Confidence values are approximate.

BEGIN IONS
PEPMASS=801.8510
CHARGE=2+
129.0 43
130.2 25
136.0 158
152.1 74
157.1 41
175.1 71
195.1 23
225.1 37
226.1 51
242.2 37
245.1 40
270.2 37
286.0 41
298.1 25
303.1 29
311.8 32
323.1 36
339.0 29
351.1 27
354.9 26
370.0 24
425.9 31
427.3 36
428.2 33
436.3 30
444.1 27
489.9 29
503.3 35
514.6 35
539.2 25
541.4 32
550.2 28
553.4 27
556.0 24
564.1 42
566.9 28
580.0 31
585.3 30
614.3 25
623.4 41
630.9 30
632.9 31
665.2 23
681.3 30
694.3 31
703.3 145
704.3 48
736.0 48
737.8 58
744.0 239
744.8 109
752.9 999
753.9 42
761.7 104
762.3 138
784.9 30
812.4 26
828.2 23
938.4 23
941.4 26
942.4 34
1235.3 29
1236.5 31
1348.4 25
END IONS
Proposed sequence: RLS(+79.97)VENMESSSQR - 0.99
PTMs: phosphorylation on S3
Molecular formula: C59H104N21O27PS
Intensity explained: 42%
Protein: E3 ubiquitin-protein ligase RLIM (Rlim, Q9WTV7)
Position in protein: 161-173
Taxon: Mus musculus
Measured neutral mass: 1601.687 Da
Residues whose order the peaks leave open: R1-L2, S3-E5, N6-E8
Labelled peaks: y1 = 175.1 | y2 = 303.1 | y5 = 564.1 | y8 = 938.4 | b2 = 270.2 | b5 = 665.2 | y1-H2O = 157.1 | b3-H3PO4 = 339.0 | b6-H3PO4 = 681.3 | b6-NH3 = 762.3 | b7-H3PO4 = 812.4 | b8-H3PO4 = 941.4 | a1 = 129.0 | a2 = 242.2 | p-H3PO4(2+) = 752.9

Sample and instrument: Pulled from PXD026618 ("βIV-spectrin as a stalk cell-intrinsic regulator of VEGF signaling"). In terms of species, the sample is from Mus musculus. Sample conditions: material: endothelial cells; extract: phosphopeptide enrichment, TiO2. Spectra from Orbitrap Fusion Lumos. Fragment tolerance: 0.5 m/z.